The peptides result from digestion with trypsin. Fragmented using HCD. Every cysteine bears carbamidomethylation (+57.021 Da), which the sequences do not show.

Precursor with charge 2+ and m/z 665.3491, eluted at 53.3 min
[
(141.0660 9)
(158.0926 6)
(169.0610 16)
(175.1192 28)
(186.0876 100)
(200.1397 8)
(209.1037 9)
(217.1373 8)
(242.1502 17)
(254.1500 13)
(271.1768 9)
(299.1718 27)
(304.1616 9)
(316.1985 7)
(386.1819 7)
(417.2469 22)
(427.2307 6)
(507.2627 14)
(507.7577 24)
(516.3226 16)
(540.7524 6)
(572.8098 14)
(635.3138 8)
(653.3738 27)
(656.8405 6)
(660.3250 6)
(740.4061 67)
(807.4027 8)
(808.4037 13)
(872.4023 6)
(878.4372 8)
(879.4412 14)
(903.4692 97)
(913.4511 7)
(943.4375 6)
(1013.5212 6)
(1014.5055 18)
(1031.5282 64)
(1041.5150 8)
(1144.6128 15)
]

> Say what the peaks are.
186.0876 -> b2 | 903.4692 -> y7 | 740.4061 -> y6 | 1031.5282 -> y8 | 175.1192 -> y1 | 299.1718 -> b3 | 653.3738 -> y5 | 507.7577 -> y8-NH3 2+ | 417.2469 -> y3 | 1014.5055 -> y8-NH3 | 242.1502 -> IQ internal | 169.0610 -> b2-NH3 | 1144.6128 -> y9 | 507.2627 -> y8-H2O 2+ | 572.8098 -> y9 2+ | 271.1768 -> a3 | 304.1616 -> y2 | 913.4511 -> b8 | 1013.5212 -> y8-H2O | 158.0926 -> a2 | 427.2307 -> b4 | 656.8405 -> precursor-NH3 2+

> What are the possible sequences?
1) ANIQYSHVLER, 0.99

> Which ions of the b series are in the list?
b2, b3, b4 and b8.

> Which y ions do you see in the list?
y1, y2, y3, y5, y6, y7, y8 and y9.

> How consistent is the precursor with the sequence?
Against the calculated m/z of 665.3491, the error is 0.0 ppm.